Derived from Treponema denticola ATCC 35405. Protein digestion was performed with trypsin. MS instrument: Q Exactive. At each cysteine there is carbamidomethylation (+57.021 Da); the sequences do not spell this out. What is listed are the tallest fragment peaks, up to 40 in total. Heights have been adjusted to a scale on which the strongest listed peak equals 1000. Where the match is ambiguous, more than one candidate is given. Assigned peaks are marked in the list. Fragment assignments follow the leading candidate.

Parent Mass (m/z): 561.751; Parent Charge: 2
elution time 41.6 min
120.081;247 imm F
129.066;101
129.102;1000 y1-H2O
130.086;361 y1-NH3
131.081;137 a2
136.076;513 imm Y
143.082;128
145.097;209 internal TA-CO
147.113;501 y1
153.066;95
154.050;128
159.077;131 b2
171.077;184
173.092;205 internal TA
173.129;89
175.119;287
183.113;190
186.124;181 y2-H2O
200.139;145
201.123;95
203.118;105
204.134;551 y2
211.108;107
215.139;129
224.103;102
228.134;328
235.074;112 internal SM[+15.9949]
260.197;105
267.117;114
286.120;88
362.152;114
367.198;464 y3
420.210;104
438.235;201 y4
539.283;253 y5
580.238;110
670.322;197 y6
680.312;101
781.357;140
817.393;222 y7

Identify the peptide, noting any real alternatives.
{"ASM[+15.9949]FMTAYGK": "high"}

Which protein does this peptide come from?
Glycine cleavage system P protein, subunit 1 (gcvP1, Q73M84), residues 332 to 341.